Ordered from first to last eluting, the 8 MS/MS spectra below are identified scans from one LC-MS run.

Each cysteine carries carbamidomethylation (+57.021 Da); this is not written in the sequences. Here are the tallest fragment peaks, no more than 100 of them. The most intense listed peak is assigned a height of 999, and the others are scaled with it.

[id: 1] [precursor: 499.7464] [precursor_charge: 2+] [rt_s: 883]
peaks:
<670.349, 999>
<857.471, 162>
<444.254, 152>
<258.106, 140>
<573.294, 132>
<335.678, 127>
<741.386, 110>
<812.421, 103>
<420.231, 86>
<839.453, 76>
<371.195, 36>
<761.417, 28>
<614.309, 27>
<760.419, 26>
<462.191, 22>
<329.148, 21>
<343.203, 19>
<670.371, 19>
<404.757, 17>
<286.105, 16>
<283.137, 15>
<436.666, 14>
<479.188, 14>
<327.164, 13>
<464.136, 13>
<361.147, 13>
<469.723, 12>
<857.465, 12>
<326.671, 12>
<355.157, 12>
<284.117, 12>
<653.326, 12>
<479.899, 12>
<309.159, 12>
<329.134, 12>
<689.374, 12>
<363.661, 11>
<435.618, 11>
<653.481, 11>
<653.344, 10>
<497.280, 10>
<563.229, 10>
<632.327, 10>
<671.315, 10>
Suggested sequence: ADAAPETPAR, very high
Elemental formula: C41H67N13O16; Calculated monoisotopic mass: 997.4829 Da; Intensity explained: 72%; Source protein: DegP/HtrA-family serine protease (CCNA_01341, A0A0H3C696); Precursor neutral mass: 997.478 Da; Order taken from the database: A1-D2, P8-R10
Fragment matches: 258.11 -> b3 | 326.67 -> y6-18^2 | 327.16 -> y6-17^2 | 329.15 -> b4 | 335.68 -> y6^2 | 343.20 -> y3 | 355.16 -> int(DAAP) | 371.20 -> y7^2 | 444.25 -> y4 | 573.29 -> y5 | 653.33 -> y6-17 | 670.35 -> y6 | 741.39 -> y7 | 812.42 -> y8

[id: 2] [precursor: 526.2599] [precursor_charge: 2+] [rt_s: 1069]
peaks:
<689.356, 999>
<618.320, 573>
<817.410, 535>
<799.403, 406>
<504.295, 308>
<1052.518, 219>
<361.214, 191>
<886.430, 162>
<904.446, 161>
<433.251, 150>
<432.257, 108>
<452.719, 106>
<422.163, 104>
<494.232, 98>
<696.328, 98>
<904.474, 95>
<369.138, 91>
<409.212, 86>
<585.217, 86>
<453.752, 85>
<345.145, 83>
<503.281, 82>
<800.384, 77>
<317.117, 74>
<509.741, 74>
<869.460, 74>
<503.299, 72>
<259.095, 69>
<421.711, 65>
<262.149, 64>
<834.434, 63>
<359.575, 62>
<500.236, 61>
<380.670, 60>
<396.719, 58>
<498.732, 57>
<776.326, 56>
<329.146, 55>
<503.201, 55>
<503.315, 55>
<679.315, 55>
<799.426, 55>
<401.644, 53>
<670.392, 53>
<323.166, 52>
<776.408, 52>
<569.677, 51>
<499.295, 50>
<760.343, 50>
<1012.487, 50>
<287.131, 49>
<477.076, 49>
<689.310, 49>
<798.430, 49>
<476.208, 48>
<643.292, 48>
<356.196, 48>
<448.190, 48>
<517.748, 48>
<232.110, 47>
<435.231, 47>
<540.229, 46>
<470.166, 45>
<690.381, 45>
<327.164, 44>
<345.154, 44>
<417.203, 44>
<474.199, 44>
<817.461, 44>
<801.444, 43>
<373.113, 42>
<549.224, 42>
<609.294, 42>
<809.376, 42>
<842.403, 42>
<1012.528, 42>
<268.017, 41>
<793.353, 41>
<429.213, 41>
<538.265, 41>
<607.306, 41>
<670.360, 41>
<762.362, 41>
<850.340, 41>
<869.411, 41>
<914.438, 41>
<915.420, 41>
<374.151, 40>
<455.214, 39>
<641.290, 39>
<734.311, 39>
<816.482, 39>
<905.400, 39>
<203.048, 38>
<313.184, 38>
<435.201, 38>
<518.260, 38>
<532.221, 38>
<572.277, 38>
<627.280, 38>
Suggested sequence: FSQADAAVSR, very high
Elemental formula: C44H70N14O16; Calculated monoisotopic mass: 1050.5094 Da; Intensity explained: 43%; Source protein: histidine kinase (CCNA_02587, A0A0H3CAX2); Precursor neutral mass: 1050.505 Da; Order taken from the database: S9-R10
Fragment matches: 262.15 -> y2 | 329.15 -> int(ADAA) | 345.15 -> b3-18 | 361.21 -> y3 | 409.21 -> y8^2 | 432.26 -> y4 | 452.72 -> y9^2 | 503.30 -> y5 | 517.75 -> precursor-17^2 | 549.22 -> b5 | 618.32 -> y6 | 689.36 -> y7 | 799.40 -> y8-18 | 800.38 -> y8-17 | 817.41 -> y8 | 886.43 -> y9-18 | 904.45 -> y9

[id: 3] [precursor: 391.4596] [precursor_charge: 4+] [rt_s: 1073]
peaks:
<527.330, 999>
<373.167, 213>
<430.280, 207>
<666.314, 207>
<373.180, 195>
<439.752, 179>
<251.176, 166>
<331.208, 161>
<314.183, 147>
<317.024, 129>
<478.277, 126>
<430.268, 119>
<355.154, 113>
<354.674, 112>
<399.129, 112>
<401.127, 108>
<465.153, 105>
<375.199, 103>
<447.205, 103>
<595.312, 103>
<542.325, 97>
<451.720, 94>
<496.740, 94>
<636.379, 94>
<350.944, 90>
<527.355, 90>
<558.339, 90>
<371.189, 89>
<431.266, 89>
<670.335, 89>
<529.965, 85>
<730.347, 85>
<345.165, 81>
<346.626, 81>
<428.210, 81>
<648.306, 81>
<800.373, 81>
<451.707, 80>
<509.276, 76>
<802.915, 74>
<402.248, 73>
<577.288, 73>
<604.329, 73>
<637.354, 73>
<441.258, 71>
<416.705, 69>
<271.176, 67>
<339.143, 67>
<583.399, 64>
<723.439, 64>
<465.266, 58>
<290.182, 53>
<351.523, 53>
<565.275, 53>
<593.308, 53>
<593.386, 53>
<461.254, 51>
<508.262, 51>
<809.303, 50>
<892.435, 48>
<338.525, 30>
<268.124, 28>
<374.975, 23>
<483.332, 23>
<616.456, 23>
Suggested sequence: DKEKPSDHVPVVGR, high
Elemental formula: C67H111N21O22; Calculated monoisotopic mass: 1561.8213 Da; Intensity explained: 31%; Source protein: Exodeoxyribonuclease III (CCNA_02090, A0A0H3C856); Precursor neutral mass: 1561.809 Da; Order taken from the database: D1-E3, K4-S6, H8-V9, V12-R14
Fragment matches: 314.18 -> y3-17 | 331.21 -> y3 | 373.17 -> b3 | 428.21 -> int(KPSD) | 430.28 -> y4 | 439.75 -> y8^2 | 527.33 -> y5 | 800.37 -> b7

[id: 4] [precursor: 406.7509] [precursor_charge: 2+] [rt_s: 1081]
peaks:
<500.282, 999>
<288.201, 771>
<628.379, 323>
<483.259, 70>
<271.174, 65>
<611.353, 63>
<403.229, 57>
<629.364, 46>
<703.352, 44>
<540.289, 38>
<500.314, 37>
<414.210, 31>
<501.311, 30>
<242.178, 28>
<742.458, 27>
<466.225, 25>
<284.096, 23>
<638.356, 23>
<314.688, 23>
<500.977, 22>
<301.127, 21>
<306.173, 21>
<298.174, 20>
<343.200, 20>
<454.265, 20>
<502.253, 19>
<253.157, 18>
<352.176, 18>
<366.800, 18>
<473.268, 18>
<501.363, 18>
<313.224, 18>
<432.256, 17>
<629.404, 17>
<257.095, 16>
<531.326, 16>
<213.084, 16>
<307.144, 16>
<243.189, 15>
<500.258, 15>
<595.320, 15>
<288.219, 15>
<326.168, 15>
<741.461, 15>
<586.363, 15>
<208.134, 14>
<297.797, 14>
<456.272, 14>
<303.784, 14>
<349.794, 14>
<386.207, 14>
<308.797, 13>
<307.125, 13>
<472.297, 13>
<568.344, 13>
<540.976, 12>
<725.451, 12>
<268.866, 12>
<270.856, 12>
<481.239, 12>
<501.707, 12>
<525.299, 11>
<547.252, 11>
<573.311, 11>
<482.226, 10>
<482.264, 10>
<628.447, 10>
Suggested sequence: ALKPDIR, very high
Elemental formula: C36H65N11O10; Calculated monoisotopic mass: 811.4916 Da; Intensity explained: 72%; Source protein: L-threonine dehydratase catabolic TdcB (CCNA_03750, A0A0H3CE74); Precursor neutral mass: 811.487 Da; Order taken from the database: I6-R7
Fragment matches: 271.17 -> y2-17 | 288.20 -> y2 | 306.17 -> y5-17^2 | 313.22 -> b3 | 314.69 -> y5^2 | 326.17 -> int(PDI) | 386.21 -> y3-17 | 403.23 -> y3 | 454.27 -> int(LKPD) | 482.26 -> y4-18 | 483.26 -> y4-17 | 500.28 -> y4 | 525.30 -> b5 | 611.35 -> y5-17 | 628.38 -> y5 | 741.46 -> y6

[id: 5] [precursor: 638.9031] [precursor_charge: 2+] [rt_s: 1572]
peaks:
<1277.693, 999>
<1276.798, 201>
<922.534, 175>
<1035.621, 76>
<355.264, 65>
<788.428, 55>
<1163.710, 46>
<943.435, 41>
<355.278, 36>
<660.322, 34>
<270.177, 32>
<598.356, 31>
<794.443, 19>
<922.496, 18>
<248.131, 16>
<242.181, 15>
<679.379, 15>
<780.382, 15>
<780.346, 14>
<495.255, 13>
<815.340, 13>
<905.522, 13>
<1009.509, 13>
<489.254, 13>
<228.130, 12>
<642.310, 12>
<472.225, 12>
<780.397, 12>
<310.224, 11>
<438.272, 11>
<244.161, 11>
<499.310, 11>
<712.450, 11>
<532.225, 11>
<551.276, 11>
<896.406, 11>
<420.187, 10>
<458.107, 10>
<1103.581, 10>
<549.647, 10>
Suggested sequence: IKIPNLPEKPK, high
Elemental formula: C60H105N15O15; Calculated monoisotopic mass: 1275.7915 Da; Intensity explained: 28%; Source protein: NADH-quinone oxidoreductase chain E (nuoE, A0A0H3C808); Precursor neutral mass: 1275.792 Da; Order taken from the database: P4-L6, P7-K11
Fragment matches: 355.26 -> b3 | 598.36 -> y5 | 905.52 -> y8-17 | 922.53 -> y8 | 1035.62 -> y9 | 1163.71 -> y10 | 1276.80 -> precursor

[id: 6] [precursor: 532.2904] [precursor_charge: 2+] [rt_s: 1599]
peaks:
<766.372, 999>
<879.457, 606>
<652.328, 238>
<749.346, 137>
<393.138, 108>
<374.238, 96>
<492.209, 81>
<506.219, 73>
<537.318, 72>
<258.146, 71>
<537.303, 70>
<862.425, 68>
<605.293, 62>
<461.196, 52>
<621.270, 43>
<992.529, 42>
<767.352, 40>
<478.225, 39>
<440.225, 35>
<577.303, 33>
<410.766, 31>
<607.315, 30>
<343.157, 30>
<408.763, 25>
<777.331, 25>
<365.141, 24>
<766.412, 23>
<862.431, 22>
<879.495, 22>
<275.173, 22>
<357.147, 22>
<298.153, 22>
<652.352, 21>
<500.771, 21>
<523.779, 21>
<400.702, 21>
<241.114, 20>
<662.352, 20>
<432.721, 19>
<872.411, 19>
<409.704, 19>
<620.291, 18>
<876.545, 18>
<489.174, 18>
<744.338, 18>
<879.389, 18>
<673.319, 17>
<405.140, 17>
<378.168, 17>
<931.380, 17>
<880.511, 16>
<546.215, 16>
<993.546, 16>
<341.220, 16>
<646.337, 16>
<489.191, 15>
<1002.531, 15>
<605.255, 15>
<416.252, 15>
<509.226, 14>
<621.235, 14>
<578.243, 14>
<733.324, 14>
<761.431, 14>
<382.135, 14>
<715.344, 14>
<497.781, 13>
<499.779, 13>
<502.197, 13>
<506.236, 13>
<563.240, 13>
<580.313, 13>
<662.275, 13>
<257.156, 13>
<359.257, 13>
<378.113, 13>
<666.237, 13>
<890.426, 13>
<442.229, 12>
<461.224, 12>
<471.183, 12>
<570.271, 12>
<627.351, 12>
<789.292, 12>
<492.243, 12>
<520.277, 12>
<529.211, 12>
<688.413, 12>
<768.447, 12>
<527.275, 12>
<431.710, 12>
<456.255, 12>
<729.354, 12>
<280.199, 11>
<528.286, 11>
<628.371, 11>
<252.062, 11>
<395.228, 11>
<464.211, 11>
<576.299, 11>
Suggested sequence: ALINDYVQK, very high
Elemental formula: C48H78N12O15; Calculated monoisotopic mass: 1062.5710 Da; Intensity explained: 64%; Source protein: TonB-dependent outer membrane receptor (CCNA_01149, A0A0H3C8R7); Precursor neutral mass: 1062.566 Da; Order taken from the database: Q8-K9
Fragment matches: 258.15 -> y2-17 | 275.17 -> y2 | 280.20 -> b3-18 | 341.22 -> int(LIN) | 374.24 -> y3 | 393.14 -> int(NDY) | 395.23 -> b4-17 | 440.23 -> y7^2 | 492.21 -> int(NDYV) | 506.22 -> int(INDY) | 520.28 -> y4-17 | 523.78 -> precursor-17^2 | 527.28 -> b5 | 537.30 -> y4 | 652.33 -> y5 | 673.32 -> b6-17 | 749.35 -> y6-17 | 766.37 -> y6 | 862.43 -> y7-17 | 879.46 -> y7 | 992.53 -> y8

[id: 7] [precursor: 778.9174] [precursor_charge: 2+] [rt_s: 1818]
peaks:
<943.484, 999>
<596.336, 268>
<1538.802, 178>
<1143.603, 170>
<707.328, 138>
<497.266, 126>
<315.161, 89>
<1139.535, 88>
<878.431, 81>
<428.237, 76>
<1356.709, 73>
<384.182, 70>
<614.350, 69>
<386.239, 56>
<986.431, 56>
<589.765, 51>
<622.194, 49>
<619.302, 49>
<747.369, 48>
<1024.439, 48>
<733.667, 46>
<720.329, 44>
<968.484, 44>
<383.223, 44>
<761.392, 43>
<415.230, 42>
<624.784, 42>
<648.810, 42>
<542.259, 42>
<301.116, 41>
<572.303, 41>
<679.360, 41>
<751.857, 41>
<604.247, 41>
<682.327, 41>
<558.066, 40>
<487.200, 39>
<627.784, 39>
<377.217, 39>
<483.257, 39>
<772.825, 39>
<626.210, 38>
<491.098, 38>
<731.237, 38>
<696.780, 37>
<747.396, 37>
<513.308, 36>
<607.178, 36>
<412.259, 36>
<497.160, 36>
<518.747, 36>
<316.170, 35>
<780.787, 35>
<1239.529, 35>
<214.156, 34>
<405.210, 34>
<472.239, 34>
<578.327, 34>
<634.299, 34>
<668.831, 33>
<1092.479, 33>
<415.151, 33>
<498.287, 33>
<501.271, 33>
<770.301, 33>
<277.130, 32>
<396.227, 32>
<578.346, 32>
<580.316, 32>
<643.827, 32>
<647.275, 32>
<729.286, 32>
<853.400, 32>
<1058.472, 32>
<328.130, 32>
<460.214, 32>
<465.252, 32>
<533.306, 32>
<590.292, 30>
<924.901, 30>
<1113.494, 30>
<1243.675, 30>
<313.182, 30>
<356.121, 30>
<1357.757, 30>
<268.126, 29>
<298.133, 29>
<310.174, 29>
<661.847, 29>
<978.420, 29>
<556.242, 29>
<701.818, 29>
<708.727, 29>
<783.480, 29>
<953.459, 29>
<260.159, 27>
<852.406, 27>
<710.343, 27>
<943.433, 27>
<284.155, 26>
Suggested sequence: TVNVSLPVQGDGGSVK, high
Elemental formula: C66H113N19O24; Calculated monoisotopic mass: 1555.8206 Da; Intensity explained: 36%; Source protein: TonB-dependent receptor (CCNA_01021, A0A0H3C6A4); Precursor neutral mass: 1555.820 Da; Order taken from the database: T1-V2, P7-V8, G10-K16
Fragment matches: 301.12 -> int(QGD) | 315.16 -> b3 | 396.23 -> b4-18 | 472.24 -> y10^2 | 483.26 -> b5-18 | 501.27 -> b5 | 572.30 -> y12^2 | 596.34 -> b6-18 | 614.35 -> b6 | 619.30 -> y7 | 747.37 -> y8 | 943.48 -> y10 | 1143.60 -> y12 | 1356.71 -> y14

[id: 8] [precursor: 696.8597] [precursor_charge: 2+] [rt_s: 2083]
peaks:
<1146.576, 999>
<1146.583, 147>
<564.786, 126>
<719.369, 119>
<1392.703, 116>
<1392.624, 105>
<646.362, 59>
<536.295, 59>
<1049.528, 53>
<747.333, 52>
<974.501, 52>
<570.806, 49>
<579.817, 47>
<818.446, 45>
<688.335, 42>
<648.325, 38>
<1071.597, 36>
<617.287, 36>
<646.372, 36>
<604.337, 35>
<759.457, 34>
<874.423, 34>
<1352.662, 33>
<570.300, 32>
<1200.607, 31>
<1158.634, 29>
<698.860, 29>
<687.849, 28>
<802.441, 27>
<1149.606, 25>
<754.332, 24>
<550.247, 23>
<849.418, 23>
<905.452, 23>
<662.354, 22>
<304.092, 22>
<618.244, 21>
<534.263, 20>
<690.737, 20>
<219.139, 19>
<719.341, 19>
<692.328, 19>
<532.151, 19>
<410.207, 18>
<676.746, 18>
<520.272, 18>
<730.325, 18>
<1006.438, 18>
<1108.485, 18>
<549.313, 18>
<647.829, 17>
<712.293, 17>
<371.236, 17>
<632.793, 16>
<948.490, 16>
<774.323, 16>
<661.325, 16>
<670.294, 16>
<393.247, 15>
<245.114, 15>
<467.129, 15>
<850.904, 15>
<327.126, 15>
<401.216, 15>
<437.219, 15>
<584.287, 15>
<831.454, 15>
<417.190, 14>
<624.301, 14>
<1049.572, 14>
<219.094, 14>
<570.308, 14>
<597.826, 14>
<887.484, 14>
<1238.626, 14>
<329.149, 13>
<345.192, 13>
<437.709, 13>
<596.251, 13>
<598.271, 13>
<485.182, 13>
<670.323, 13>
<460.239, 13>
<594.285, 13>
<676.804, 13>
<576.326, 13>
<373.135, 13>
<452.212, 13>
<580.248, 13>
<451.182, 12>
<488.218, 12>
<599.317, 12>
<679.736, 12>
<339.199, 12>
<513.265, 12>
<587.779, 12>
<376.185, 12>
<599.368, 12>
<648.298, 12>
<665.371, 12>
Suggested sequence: VFPGSSVGGPDFVK, very high
Elemental formula: C65H97N15O19; Calculated monoisotopic mass: 1391.7085 Da; Intensity explained: 45%; Source protein: 4-hydroxy-2-oxoglutarate aldolase/2-dehydro-3-deoxyphosphogluconate aldolase (CCNA_01562, A0A0H3C6Y5); Precursor neutral mass: 1391.705 Da; Order taken from the database: V1-F2, G9-D11, F12-K14
Fragment matches: 327.13 -> int(GGPD) | 393.25 -> y3 | 401.22 -> b4 | 564.79 -> y12-18^2 | 662.35 -> y6 | 687.85 -> precursor-18^2 | 688.34 -> precursor-17^2 | 719.37 -> y7 | 818.45 -> y8 | 974.50 -> y10-18 | 1049.53 -> y11 | 1146.58 -> y12 | 1392.70 -> precursor

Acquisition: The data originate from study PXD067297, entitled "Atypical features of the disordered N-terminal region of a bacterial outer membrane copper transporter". The sample is from Caulobacter vibrioides NA1000. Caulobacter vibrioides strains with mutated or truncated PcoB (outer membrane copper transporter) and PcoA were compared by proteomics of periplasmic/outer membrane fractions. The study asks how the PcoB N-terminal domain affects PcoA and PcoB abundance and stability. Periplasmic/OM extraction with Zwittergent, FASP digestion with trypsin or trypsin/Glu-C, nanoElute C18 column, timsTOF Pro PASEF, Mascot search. The sample: strain: NA1000; medium: PYE. Digested with trypsin. Mass spectrometer: timsTOF Pro.